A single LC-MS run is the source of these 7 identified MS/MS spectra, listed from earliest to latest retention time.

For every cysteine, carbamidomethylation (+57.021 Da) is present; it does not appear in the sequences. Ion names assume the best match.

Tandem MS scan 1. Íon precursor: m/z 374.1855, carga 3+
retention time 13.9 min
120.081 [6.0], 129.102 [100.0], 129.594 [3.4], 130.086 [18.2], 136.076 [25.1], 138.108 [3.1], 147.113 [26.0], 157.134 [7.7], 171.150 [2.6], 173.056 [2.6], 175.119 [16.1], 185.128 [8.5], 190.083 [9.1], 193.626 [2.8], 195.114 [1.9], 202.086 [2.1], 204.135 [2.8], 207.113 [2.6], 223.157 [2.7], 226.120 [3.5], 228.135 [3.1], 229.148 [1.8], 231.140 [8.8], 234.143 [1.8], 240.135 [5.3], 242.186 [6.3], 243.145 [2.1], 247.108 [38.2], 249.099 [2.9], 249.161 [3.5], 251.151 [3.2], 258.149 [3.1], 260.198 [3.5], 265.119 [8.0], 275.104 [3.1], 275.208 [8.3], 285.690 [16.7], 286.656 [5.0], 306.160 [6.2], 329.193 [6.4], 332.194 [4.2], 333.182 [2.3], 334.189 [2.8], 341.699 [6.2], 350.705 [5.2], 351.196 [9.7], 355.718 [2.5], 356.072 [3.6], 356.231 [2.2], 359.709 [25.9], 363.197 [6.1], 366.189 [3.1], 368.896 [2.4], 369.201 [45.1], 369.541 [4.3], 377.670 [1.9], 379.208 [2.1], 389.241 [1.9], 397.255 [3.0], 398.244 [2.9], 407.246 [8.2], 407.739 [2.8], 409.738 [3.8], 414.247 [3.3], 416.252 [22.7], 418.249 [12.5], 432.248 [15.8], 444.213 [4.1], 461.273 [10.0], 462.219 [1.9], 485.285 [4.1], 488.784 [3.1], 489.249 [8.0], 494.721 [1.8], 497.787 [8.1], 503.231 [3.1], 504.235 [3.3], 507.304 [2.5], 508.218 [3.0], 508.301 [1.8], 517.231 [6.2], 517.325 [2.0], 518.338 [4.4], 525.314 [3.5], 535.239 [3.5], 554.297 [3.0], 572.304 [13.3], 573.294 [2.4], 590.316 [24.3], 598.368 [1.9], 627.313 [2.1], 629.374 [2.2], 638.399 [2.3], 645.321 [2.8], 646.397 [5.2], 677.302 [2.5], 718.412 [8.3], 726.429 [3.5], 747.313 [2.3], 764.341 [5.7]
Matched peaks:
175.12 → y1
286.66 → b5++
306.16 → y2
504.24 → y8++
554.30 → b5-H2O
572.30 → b5
677.30 → y5
747.31 → y6-NH3
764.34 → y6
Proposed sequence: LDKSQQDMR
Match confidence: 90%
Close rivals: none found
From protein: ferroxidase (f5, A0A8C4P120)
Likely also present: RKEALQHIK, charge 3, m/z 374.90; its peaks: y1 147.11, y2 260.20, y3 397.26, b3 414.25, b4 485.29, y4 525.31, b5 598.37, y5 638.40, b6 726.43

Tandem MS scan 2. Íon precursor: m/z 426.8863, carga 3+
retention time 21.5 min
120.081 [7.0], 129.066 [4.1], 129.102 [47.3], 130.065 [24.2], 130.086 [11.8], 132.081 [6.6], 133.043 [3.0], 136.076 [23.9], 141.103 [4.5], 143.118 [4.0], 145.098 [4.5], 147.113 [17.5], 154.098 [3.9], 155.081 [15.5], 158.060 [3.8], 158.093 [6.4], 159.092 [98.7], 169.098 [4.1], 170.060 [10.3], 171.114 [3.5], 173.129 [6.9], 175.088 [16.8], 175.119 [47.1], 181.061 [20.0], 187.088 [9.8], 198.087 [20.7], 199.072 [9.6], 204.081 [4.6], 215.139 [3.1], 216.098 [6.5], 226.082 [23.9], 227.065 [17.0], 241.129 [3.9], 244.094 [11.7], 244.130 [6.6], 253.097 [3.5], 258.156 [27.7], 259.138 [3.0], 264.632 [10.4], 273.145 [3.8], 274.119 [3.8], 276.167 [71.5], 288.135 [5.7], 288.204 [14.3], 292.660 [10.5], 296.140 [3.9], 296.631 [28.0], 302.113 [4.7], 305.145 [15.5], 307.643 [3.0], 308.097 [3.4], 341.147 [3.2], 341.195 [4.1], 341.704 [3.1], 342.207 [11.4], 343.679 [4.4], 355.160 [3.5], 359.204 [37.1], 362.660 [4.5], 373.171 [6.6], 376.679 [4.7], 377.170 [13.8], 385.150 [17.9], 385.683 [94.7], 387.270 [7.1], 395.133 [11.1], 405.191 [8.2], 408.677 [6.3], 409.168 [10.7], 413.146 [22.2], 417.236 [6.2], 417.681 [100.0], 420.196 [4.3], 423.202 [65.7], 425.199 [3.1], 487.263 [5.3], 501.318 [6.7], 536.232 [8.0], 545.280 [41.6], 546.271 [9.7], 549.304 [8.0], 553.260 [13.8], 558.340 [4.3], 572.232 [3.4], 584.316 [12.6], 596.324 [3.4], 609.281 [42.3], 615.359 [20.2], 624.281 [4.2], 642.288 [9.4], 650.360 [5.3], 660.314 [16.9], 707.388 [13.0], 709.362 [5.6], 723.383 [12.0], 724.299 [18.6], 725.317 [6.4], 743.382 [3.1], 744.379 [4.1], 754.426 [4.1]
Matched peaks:
136.08 → imm Y
158.09 → y1-NH3
175.12 → y1
187.09 → b3++
244.13 → b2
288.20 → y2
355.16 → b3-H2O
373.17 → b3
387.27 → y3
501.32 → y4
536.23 → b4
558.34 → y5
615.36 → y6
Proposed sequence: KDEYQGGNVIR
Match confidence: 90%
Close rivals: none found
From protein: Sushi domain-containing protein (A0A8C4NNZ1)

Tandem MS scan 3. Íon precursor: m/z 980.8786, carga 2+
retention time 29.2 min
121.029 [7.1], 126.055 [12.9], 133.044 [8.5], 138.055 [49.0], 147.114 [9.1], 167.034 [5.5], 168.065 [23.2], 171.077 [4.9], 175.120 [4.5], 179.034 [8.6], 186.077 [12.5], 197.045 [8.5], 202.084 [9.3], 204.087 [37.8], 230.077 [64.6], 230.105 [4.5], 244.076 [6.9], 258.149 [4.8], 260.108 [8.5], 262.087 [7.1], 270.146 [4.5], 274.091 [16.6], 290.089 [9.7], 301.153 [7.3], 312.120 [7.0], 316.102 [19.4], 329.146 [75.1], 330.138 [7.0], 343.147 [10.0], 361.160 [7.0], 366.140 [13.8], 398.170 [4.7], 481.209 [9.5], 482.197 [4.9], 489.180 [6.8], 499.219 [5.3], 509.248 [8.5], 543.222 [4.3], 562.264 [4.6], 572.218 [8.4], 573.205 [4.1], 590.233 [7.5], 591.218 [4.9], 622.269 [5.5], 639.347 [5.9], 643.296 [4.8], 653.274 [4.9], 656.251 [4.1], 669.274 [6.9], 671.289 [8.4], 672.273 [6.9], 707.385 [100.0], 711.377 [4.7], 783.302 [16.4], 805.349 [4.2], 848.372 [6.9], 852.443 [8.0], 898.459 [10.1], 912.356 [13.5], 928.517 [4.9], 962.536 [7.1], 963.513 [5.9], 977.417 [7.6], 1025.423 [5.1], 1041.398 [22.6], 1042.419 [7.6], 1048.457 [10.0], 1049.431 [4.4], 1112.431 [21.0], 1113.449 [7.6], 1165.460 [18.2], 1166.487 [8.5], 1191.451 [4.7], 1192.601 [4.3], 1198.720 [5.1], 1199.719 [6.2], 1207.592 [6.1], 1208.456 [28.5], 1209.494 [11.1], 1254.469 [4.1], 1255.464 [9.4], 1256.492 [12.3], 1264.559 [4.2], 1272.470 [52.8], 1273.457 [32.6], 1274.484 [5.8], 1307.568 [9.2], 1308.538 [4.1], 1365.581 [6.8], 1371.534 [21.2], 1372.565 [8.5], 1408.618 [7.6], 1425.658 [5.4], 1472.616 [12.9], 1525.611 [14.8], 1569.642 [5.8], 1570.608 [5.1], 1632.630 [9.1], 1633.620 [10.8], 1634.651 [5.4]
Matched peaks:
133.04 → imm C(cam)
147.11 → y1
202.08 → a2
230.08 → b2
258.15 → y2-NH3
301.15 → a3
312.12 → b3-NH3
329.15 → b3
489.18 → b4
509.25 → y4
572.22 → b5-H2O
573.21 → b5-NH3
590.23 → b5
669.27 → y5
671.29 → b6-H2O
672.27 → b6-NH3
783.30 → y6
912.36 → y7
1041.40 → y8
1112.43 → y9
1254.47 → y10-H2O
1272.47 → y10
1274.48 → b11-H2O
1371.53 → y11
1632.63 → y13
Proposed sequence: NDVCTVCAEENCSM[Oxidation]QK
Match confidence: 99%
Close rivals: none found
From protein: NTR domain-containing protein (A0A8C4F0G1)

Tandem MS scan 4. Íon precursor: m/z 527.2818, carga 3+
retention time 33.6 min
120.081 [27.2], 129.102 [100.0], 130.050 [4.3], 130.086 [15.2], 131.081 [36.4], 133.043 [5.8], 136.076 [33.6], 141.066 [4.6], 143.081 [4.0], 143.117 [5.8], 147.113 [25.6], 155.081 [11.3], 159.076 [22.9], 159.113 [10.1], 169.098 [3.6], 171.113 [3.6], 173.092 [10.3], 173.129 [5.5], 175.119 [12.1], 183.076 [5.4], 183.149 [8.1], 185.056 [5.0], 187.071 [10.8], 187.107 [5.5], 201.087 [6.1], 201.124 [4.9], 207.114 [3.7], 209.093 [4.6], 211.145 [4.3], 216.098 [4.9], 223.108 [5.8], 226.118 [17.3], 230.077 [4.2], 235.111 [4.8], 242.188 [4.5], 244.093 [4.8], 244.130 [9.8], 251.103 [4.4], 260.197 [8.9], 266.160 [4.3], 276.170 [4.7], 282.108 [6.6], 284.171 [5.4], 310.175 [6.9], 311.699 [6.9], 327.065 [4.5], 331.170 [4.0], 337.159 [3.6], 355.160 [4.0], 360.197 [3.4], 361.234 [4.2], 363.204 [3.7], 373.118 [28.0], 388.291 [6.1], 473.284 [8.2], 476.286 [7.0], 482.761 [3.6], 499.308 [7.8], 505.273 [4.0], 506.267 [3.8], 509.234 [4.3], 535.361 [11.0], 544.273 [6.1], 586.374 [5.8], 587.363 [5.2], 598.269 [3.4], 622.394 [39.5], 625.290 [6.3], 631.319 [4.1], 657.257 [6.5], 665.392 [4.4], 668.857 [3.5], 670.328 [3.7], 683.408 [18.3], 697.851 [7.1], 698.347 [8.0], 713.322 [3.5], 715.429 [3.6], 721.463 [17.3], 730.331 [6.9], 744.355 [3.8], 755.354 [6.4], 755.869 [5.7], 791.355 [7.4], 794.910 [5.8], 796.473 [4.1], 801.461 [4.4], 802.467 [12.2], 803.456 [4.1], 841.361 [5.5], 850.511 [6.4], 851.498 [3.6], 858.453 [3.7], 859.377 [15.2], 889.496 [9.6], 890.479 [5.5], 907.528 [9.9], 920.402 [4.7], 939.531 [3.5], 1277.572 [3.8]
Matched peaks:
120.08 → imm F
129.10 → y1-H2O
130.09 → y1-NH3
147.11 → y1
226.12 → b2-H2O
242.19 → y2-H2O
244.13 → b2
260.20 → y2
311.70 → y5++
337.16 → b6++
361.23 → y6++
363.20 → internal-SFK
388.29 → y3
476.29 → internal-SFKL
535.36 → y4
544.27 → b5
622.39 → y5
668.86 → y12++
713.32 → b7-NH3
721.46 → y6
730.33 → b7
841.36 → b8-H2O
850.51 → y7
859.38 → b8
907.53 → y8
Proposed sequence: DKSVNEGEVSFKLK
Match confidence: 99%
Close rivals: none found

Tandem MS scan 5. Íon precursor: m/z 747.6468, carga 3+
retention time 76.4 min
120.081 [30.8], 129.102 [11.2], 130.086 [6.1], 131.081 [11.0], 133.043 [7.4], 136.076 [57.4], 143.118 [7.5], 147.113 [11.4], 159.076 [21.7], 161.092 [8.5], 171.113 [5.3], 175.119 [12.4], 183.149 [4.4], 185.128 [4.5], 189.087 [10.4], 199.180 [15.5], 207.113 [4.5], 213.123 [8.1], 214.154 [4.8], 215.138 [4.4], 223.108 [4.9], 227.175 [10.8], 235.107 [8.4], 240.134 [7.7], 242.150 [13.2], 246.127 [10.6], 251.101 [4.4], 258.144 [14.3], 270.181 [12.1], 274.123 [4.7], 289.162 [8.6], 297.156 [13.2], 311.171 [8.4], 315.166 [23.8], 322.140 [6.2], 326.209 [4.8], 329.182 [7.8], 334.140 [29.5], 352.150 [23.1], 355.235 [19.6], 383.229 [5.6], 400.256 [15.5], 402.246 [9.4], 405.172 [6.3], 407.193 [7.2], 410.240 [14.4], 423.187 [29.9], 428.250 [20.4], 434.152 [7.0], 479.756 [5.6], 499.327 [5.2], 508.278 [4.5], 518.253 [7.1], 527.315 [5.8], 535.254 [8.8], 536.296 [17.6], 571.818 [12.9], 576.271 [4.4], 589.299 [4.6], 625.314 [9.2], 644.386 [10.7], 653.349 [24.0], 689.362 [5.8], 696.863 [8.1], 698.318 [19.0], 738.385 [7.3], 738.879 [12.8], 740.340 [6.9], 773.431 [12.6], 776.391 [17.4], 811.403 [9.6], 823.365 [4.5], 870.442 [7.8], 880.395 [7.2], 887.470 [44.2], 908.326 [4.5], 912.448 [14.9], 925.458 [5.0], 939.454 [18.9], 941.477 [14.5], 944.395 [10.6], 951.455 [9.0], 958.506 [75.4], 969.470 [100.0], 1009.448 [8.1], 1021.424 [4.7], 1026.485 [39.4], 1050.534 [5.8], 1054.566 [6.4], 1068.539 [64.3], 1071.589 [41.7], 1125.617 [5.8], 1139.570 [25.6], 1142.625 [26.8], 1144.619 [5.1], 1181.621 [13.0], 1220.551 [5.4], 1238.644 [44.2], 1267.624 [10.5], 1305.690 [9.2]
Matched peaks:
120.08 → imm F
129.10 → y1-H2O
130.09 → y1-NH3
133.04 → a1
147.11 → y1
246.13 → a2
274.12 → b2
434.15 → b3
740.34 → y6
880.40 → y8-CH4SO
944.40 → y8
1021.42 → b8
Proposed sequence: CICLCSNLFEGM[Oxidation]ACQSFK
Match confidence: 90%
Close rivals: none found
From protein: Complement component C9 (A0A8C4F532)
Likely also present: ILQLSYSLNSEAR, charge 2, m/z 747.40; its peaks: y1 175.12, b2 227.18, b3 355.24, y5 576.27, y6 689.36, y7 776.39, y8 939.45, y9 1026.49, y10 1139.57, y11 1267.62

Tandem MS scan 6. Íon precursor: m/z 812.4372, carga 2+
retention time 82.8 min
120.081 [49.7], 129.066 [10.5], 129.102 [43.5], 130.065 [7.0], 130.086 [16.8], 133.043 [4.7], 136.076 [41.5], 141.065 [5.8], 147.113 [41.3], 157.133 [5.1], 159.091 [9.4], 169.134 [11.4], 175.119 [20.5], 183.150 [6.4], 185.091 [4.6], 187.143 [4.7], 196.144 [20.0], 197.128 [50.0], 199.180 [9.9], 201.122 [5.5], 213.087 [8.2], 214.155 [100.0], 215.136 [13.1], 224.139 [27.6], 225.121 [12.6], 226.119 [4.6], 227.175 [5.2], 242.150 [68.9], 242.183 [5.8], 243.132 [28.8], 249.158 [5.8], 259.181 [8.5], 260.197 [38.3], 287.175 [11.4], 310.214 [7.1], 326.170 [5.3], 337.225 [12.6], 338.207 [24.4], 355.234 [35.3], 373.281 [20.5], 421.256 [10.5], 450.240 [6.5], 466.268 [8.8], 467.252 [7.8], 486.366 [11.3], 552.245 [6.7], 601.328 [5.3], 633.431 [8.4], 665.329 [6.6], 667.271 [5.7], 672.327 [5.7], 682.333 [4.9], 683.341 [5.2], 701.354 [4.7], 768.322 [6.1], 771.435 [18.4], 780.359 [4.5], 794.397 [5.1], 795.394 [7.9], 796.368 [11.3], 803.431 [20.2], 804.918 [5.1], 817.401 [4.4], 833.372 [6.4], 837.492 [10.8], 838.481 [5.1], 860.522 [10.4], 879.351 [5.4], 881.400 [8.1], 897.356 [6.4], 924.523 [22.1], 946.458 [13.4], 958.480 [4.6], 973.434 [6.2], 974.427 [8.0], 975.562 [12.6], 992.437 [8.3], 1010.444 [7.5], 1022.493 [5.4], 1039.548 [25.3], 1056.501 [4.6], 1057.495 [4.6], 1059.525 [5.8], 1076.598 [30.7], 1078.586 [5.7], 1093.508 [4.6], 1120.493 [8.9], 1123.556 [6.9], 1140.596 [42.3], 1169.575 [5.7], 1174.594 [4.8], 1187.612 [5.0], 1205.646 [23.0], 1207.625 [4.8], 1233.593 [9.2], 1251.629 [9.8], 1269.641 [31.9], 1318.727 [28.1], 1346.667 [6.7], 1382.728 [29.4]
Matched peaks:
120.08 → imm F
129.10 → y1-H2O
130.09 → y1-NH3
147.11 → y1
199.18 → internal-LL-CO
214.16 → a2
224.14 → b2-H2O
225.12 → b2-NH3
227.18 → internal-LL
242.15 → b2
243.13 → internal-LE
260.20 → y2
337.23 → b3-H2O
338.21 → b3-NH3
355.23 → b3
373.28 → y3
466.27 → b4-H2O
467.25 → b4-NH3
486.37 → y4
633.43 → y5
803.43 → p-H2O++
837.49 → y7
860.52 → y8-CH4SO
924.52 → y8
973.43 → b9-H2O
1039.55 → y9
1076.60 → y10-CH4SO
1120.49 → b10-H2O
1140.60 → y10
1205.65 → y11-CH4SO
1233.59 → b11-H2O
1251.63 → y11-H2O
1269.64 → y11
1318.73 → y12-CH4SO
1346.67 → b12-H2O
1382.73 → y12
Proposed sequence: QLLETDSGM[Oxidation]FLILK
Match confidence: 99%
Close rivals: none found
From protein: B30.2/SPRY domain-containing protein (si:ch211-14a17.10, A0A8P4GA14)

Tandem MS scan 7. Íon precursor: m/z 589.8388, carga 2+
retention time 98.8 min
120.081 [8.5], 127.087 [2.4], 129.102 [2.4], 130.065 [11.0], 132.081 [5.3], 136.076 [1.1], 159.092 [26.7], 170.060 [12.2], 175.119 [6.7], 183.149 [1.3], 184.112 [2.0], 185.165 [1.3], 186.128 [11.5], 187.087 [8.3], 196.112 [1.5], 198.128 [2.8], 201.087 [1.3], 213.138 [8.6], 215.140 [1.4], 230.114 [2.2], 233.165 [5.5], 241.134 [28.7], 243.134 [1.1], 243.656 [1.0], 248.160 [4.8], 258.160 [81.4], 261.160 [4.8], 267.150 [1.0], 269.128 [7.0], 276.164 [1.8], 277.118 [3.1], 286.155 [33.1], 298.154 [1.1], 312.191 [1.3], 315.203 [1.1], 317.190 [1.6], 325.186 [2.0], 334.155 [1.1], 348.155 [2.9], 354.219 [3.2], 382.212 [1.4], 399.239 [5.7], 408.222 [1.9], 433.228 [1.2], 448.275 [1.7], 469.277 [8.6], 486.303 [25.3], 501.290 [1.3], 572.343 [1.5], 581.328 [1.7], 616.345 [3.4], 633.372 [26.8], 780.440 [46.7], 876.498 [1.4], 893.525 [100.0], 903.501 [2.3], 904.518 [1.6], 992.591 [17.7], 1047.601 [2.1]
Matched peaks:
120.08 → imm F
159.09 → imm W
175.12 → y1
215.14 → internal-IT
233.17 → internal-LF-CO
243.66 → y4++
258.16 → a2
261.16 → internal-LF
276.16 → y2
286.16 → b2
312.19 → internal-PIT
317.19 → y5++
382.21 → y6-NH3++
399.24 → b3
469.28 → y4-NH3
486.30 → y4
581.33 → p-NH3++
616.35 → y5-NH3
633.37 → y5
780.44 → y6
876.50 → y7-NH3
893.53 → y7
992.59 → y8
Proposed sequence: WVLFFPITR
Match confidence: 99%
Close rivals: none found
From protein: Complement component C7 (c7a, A0A8C4FDD5)

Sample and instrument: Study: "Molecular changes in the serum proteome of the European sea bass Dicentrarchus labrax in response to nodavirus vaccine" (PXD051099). Sample from Dicentrarchus labrax. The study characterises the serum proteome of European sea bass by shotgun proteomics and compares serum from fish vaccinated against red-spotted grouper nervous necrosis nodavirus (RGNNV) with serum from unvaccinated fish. Sample conditions: material: blood serum. Digestion protease: trypsin. Mass spectrometer: Orbitrap Exploris 480.